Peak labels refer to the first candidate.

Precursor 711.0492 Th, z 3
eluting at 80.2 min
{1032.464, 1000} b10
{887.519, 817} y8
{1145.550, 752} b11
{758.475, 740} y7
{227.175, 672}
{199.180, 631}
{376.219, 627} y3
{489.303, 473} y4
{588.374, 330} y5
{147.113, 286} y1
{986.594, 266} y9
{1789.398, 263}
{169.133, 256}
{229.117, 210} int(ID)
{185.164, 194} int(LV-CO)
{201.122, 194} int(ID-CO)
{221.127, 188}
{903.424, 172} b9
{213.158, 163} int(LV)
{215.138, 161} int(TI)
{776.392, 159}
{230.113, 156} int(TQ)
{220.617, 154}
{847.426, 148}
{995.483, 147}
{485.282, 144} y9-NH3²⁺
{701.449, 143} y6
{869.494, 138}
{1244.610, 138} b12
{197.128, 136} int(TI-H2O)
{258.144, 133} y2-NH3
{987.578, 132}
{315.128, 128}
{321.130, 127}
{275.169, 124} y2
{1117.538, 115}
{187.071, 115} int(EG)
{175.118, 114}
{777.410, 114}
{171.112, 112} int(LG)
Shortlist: {"KLGGTIDDCELVEGLVLTQK": "99%"}
Molecular formula: C92H159N23O32S | Calculated mass: 2130.1242 Da | Precursor error: +0.7 ppm | Backbone bonds with an ion: 11 of 19 | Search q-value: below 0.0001

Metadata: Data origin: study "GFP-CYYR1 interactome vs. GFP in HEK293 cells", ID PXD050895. The biological material was derived from Homo sapiens. The study asks which proteins interact with the previously uncharacterised protein CYYR1. HEK293 cells were transfected with GFP-CYYR1 or GFP alone, and lysates were purified on GFP-Trap resin and compared by label-free quantitative proteomics, with five biological replicates per condition. Sample conditions: strain: HEK293; material: cell lysate; extract: GFP-Trap affinity pull-down. Proteolysis: trypsin. Instrument: Q Exactive HF-X (fragmentation by HCD).